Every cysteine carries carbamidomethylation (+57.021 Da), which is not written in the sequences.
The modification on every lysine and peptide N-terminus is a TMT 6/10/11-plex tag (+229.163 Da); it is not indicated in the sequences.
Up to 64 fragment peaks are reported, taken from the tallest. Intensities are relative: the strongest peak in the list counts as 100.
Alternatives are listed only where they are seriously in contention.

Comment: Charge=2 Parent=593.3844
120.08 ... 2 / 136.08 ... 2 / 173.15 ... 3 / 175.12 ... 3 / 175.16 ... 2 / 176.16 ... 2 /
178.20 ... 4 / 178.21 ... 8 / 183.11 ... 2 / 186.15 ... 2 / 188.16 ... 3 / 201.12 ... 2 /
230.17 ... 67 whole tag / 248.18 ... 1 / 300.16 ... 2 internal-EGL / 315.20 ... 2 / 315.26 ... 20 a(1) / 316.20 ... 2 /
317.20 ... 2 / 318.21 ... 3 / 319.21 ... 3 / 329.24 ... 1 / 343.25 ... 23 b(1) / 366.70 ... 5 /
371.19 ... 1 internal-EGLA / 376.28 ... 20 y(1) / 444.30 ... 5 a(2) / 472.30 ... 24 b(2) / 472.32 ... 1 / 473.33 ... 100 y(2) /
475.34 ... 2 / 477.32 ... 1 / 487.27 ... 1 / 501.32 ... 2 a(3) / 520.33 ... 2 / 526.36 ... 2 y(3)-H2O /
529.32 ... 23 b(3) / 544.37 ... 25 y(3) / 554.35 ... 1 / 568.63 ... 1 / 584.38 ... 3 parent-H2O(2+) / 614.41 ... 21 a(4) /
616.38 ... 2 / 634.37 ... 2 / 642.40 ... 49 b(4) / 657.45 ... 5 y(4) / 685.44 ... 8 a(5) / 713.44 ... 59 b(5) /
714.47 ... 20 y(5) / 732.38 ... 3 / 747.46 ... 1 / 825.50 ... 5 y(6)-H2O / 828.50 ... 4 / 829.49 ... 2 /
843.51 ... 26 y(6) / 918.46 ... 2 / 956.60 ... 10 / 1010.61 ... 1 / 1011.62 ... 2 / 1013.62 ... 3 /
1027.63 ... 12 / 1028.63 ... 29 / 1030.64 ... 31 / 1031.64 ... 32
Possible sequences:
- IEGLAPK, 99%
Mods: only the fixed ones | Molecular formula: C49[13C]8H98N10[15N]2O14 | Monoisotopic mass: 1184.7535 Da | Bond coverage: 6 of 6 | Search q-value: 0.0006

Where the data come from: Sample source (organism): Mus musculus. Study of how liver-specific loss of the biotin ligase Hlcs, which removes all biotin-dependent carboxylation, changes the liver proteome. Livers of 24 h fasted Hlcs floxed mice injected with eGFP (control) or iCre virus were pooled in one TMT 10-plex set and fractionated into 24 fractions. The enzyme used for digestion was trypsin. How were the spectra acquired? On Orbitrap Fusion Lumos, using HCD.